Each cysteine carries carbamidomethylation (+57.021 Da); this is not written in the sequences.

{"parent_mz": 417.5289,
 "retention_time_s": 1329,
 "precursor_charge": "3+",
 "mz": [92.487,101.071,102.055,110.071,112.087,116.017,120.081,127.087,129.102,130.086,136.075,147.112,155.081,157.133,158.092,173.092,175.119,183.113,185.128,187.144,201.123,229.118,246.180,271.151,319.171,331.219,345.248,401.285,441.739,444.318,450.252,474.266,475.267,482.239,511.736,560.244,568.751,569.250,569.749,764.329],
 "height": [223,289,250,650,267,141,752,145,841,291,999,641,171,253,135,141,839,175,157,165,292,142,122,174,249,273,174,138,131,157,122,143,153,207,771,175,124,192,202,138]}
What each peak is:
m/z 175.119: y1
m/z 331.219: y2
m/z 511.736: y9(2+)
m/z 569.250: y10(2+)
m/z 229.118: b2
m/z 158.092: y1-NH3
m/z 764.329: y6-NH3
m/z 560.244: y10-H2O(2+)
m/z 201.123: a2
m/z 112.087: immonium R-NH3
m/z 136.075: immonium Y
m/z 569.749: y10(2+) isotope
Top candidate: LDGPSGYDDRR
Confidence: 0.90
Also possible: none found
Error: -3.1 ppm
Cleavages seen: 4 of 10
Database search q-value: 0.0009
Taxon: Sparus aurata
Order taken from the database: G3-D9

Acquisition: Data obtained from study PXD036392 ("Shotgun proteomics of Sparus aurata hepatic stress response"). This sample is of Sparus aurata origin. The sample: material: liver; trial: net handling; time: 45 days. Enzymatic digestion was performed using trypsin. Acquisition was done on Q Exactive.